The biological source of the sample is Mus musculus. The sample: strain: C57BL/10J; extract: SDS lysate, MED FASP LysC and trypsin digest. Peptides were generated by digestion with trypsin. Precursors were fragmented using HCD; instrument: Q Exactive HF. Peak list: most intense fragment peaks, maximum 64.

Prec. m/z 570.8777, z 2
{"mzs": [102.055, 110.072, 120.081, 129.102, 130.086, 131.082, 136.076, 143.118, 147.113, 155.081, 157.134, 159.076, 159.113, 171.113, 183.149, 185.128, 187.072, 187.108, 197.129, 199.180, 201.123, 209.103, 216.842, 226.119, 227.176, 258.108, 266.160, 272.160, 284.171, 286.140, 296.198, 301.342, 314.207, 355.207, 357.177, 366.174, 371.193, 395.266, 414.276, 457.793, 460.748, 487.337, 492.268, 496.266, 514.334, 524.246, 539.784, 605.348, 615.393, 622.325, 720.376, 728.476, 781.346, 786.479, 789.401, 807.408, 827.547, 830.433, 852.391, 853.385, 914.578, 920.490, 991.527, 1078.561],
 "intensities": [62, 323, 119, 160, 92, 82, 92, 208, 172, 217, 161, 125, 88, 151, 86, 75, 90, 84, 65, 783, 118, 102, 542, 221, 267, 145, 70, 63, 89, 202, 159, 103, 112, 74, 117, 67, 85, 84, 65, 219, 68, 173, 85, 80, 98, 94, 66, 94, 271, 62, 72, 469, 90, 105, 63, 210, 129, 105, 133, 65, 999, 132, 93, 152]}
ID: LISVLQAIRK
Assignment confidence: near certain, 99%
Next best: -
PTMs: none | Molecular formula: C52H97N15O13 | Backbone bonds with an ion: 7 of 9 | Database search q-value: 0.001
Peak identities: 147.113: y1 | 487.337: y4 | 615.393: y5 | 728.476: y6 | 827.547: y7 | 414.276: y7^2+ | 914.578: y8 | 457.793: y8^2+ | 514.334: y9^2+ | 227.176: b2 | 314.207: b3 | 129.102: y1-H2O | 130.086: y1-NH3 | 296.198: b3-H2O | 395.266: b4-H2O | 199.180: a2 | 157.134: int. AI-CO | 159.113: int. SV-CO | 185.128: int. AI | 187.108: int. SV | 201.123: int. IS